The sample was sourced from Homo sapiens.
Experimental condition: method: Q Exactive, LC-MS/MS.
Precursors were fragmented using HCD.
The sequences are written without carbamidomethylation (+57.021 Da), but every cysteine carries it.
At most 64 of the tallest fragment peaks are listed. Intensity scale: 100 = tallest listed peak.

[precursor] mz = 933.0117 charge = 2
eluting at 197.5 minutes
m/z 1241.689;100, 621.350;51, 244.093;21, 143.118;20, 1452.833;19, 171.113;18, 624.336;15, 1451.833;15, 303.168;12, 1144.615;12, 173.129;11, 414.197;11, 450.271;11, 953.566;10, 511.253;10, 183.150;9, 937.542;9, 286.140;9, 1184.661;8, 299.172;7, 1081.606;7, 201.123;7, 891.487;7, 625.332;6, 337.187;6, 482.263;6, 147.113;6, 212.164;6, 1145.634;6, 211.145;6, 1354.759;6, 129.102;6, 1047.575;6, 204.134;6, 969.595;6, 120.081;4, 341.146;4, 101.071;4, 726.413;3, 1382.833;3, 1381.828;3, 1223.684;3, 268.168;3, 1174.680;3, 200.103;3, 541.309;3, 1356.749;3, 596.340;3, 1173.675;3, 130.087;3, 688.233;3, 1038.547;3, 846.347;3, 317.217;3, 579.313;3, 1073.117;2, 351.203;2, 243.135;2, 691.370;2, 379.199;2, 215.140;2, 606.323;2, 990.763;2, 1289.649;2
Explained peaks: 147.11 (y1 +K); 204.13 (y2 +G); 317.22 (y3 +L); 691.37 (y6 +TSW); 891.49 (y8 +TV); 1047.58 (y10 +GV); 1144.62 (y11 +P); 1241.69 (y12 +P); 621.35 (y12^2); 1354.76 (y13 +L); 1451.83 (y14 +P); 726.41 (y14^2); 171.11 (b2 +GI); 286.14 (b3 +D); 414.20 (b4 +Q); 511.25 (b5 +P); 624.34 (b6 +L); 129.10 (y1-H2O); 130.09 (y1-NH3); 1223.68 (y12-H2O); 606.32 (b6-H2O); 143.12 (a2); 596.34 (a6); 173.13 (VT-CO internal); 183.15 (PL-CO internal); 201.12 (VT internal); 211.15 (PL internal); 244.09 (DQ internal); 341.15 (DQP internal); 351.20 (PPGV internal); 101.07 (immonium Q); 1452.83 (y14 isotope)
Peptide matches: {"GIDQPLPPGVTVTSWLGK": "99%"}
Modified residues: none; Theoretical neutral mass: 1864.0094 Da; Mass error: -0.3 ppm; Matched intensity: 72%; Bonds covered: 12 of 17; Protein: Phosphoenolpyruvate carboxykinase [GTP], mitochondrial (PCK2, Q16822); Residues: 390-407; Precursor neutral mass: 1864.009 Da; Order not fixed by the main ion series: G1-I2, G9-V10, T11-V12, T13-W15